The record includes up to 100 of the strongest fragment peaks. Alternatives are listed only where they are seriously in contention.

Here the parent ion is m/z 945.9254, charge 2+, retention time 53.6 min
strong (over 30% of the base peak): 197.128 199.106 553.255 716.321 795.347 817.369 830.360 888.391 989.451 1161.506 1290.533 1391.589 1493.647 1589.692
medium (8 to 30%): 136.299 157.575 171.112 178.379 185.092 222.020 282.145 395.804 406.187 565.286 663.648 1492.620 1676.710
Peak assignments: 406.187 y3 +C(cam)AR, 553.255 y4 +F, 716.321 y5 +Y, 817.369 y6 +T, 888.391 y7 +A, 989.451 y8 +T, 1161.506 y9 +D(cam), 1290.533 y10 +E, 1391.589 y11 +T, 1492.620 y12 +T, 1589.692 y13 +P, 795.347 y13++, 1676.710 y14 +S, 830.360 y14-NH3++, 197.128 b2-H2O, 171.112 internal PT-CO, 185.092 internal SP, 199.106 internal PT
First choice: ITSPTTED(cam)TATYFC(cam)AR
Est. probability: 90%
PTMs: carbamidomethylation on D8 and carbamidomethylation on C14
Formula: C80H123N21O30S
Monoisotopic mass: 1889.8465 Da
Precursor mass error: -5.4 ppm
Share of listed intensity explained: 82%
Bond coverage: 12 of 15
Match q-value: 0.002
Order taken from the database: I1-T2, C14-R16

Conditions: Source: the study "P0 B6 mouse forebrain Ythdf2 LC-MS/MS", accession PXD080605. Sample details: organism: Mus musculus; strain: C57BL/6; material: forebrain; time: postnatal day 0; genotype: wild type; treatment: IgG control pull-down; extract: co-immunoprecipitation, in-gel digest. Peptides were generated by digestion with trypsin. Acquired on Q Exactive Plus with HCD.